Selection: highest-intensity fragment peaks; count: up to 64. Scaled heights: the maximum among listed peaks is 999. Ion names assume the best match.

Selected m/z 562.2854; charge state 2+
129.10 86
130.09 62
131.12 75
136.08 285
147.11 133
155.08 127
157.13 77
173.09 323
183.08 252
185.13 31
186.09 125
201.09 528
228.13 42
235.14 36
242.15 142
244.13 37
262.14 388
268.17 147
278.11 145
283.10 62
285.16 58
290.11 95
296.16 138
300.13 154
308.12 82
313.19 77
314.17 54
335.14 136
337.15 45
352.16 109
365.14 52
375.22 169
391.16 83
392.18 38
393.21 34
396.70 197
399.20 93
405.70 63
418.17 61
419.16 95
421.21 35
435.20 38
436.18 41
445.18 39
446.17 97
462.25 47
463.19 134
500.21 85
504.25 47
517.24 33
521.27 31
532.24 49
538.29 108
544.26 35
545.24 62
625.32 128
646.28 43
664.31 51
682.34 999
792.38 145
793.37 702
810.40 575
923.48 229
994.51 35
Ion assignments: y1 147.11, y2 262.14, y3 375.22, y4 538.29, y5 625.32, y6 682.34, y7 810.40, y7^2 405.70, y8 923.48, y8^2 462.25, b2 201.09, b3 314.17, y1-H2O 129.10, y1-NH3 130.09, y2-H2O 244.13, y7-H2O 792.38, y7-NH3 793.37, y7-H2O^2 396.70, b2-H2O 183.08, b3-H2O 296.16, a2 173.09, AI-CO internal 157.13, AI internal 185.13, QG internal 186.09, IQ internal 242.15, GSY-H2O internal 290.11, GSY internal 308.12, AIQ internal 313.19, GSYI internal 421.21, QGSY internal 436.18, Imm-Y 136.08
Rank 1: EAIQGSYIDK
Estimated confidence: secure
Other possibilities: none
Molecular formula: C49H78N12O18; Intensity explained: 73%; Species: Ramazzottius varieornatus; Precursor neutral mass: 1122.556 Da; Order taken from the database: E1-A2

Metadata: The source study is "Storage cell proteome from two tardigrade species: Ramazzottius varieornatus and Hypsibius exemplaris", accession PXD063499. Species in the dataset: Ramazzottius varieornatus and Hypsibius exemplaris. Recorded for this sample: material: storage cells; treatment: starved 48 h. Digestion enzyme: trypsin. Spectra were acquired by HCD fragmentation; the instrument was Orbitrap Exploris 480.